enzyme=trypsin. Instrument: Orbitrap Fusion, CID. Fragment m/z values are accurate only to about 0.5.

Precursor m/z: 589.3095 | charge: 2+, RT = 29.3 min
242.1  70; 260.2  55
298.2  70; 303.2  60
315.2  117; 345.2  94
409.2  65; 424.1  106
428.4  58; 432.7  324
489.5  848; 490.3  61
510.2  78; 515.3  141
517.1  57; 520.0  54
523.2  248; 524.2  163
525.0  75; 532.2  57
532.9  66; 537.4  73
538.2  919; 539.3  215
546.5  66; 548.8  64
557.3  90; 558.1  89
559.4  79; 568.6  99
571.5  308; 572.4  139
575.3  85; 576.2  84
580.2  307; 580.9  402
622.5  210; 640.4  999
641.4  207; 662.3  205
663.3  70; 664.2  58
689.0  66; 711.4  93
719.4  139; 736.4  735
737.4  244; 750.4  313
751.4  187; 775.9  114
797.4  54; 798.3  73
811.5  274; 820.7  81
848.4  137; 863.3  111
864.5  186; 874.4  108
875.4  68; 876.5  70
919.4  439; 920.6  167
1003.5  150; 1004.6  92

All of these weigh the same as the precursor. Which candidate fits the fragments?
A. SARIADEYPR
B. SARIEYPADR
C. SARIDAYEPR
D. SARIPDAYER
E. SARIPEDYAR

SARIPDAYER, option D. b and y ions matched: 7 for A, 9 for B, 7 for C, 12 for D and 10 for E.

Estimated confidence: 99%
Matched peaks: b3-NH3 (298.2); b3 (315.2); b4 (428.4); y7(2+) (432.7); y8(2+) (510.2); y4 (538.2); y4 isotope (539.3); prec-H2O(2+) (580.2); b6-H2O (622.5); b6 (640.4); b6 isotope (641.4); b7 (711.4); y6 (750.4); y6 isotope (751.4); y7 (863.3); b8 (874.4); b8 isotope (875.4); b9 (1003.5); b9 isotope (1004.6)